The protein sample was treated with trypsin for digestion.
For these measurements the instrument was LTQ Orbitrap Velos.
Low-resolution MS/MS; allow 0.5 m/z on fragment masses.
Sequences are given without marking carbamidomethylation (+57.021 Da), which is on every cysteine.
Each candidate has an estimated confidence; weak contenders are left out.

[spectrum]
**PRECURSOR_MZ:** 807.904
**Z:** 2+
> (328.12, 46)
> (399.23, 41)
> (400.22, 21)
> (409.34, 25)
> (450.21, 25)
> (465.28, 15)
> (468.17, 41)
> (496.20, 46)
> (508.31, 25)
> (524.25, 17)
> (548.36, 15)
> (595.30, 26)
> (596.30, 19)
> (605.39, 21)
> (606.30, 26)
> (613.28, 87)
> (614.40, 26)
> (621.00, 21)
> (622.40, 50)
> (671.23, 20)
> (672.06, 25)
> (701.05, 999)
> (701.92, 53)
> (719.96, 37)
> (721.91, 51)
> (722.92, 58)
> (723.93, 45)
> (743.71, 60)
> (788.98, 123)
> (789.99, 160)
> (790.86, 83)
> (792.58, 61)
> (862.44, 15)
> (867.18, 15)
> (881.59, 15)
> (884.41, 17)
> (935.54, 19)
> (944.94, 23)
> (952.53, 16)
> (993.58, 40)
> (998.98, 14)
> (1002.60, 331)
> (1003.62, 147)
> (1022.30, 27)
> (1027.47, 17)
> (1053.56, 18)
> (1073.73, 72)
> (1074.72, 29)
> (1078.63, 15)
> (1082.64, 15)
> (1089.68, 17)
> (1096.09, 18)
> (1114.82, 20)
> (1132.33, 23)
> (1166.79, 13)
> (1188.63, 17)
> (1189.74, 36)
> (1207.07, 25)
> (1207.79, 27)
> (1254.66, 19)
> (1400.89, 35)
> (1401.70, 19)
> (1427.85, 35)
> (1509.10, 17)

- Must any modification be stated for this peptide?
  Nope.

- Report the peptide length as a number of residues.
  15 residues in total.

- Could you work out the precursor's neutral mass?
  A neutral mass of 1613.793 Da follows from (m/z − 1.00728) × 2.

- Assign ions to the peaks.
  y4 508.31, y5 +N 622.40, y7 +GL 792.58, y9 +PL 1002.60, y10 +A 1073.73, y13 +PDD 1400.89, y13++ 701.05, b6 613.28, b10 993.58, y5-NH3 605.39, b5-H2O 524.25, b6-H2O 595.30, b9-H2O 862.44, b12-NH3 1189.74, a4 399.23, b6 M+1 614.40, y9 M+1 1003.62, y10 M+1 1074.72, y13 M+1 1401.70

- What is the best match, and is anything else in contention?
  DVPDDAPLGLNVFDK (99%)

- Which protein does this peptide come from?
  Rieske domain-containing protein (POPTR_018G015700, B9IL92, Populus trichocarpa), residues 107 to 121 (other genes whose proteins hold it: 1).